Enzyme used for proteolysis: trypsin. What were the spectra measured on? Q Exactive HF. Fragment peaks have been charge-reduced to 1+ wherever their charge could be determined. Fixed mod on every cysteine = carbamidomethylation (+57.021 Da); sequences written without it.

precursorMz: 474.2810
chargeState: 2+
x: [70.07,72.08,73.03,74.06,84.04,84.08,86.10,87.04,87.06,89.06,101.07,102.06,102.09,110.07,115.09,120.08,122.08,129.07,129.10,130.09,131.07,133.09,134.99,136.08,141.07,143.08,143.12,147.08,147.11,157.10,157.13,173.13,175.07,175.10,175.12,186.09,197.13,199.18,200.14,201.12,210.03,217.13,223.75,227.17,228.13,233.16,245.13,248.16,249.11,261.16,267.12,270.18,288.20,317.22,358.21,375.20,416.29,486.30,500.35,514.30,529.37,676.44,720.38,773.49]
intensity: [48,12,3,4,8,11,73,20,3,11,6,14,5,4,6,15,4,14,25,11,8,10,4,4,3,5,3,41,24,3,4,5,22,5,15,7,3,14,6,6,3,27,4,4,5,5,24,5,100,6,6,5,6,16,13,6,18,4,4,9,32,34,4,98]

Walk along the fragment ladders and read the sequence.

With a charge of 2+, the precursor at m/z 474.2810 amounts to 946.547 Da as a neutral molecule.

With water plus a proton (19.018) as the starting point, the y ladder from the C-terminus reads:
y1 147.11: +128.09 = K
y3 317.22: +170.11 = maybe A + V, or G + L/I; order not shown
y4 416.29: +99.07 = V
y5 529.37: +113.08 = L/I
y6 676.44: +147.07 = F
y7 773.49: +97.05 = P
Going from the last y ion to the whole peptide (MH+): 174.06 = perhaps S + S

These steps get as far as [gap 174.06]PFLV[gap 170.11]K, leaving the gaps open. Mass does not tell L from I, so L stands for either.

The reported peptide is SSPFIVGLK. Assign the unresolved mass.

The gap of 174.06 is SS, calculated 174.064.
The gap of 170.11 is GL, calculated 170.106.
Total: 946.549 Da calculated, 946.547 Da from the precursor.

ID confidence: firm, 99%
Ions assigned: imm(P) = 70.07, imm(V) = 72.08, imm(K-NH3) = 84.08, imm(L/I) = 86.10, imm(F) = 120.08, y1-H2O = 129.10, y1-NH3 = 130.09, a2 = 147.08, y1 = 147.11, internal VG = 157.10, b2 = 175.07, internal PF-CO = 217.13, internal PF = 245.13, internal IVG = 270.18, y3 = 317.22, internal PFI = 358.21, y4 = 416.29, internal PFIVG = 514.30, y5 = 529.37, y6 = 676.44, y7 = 773.49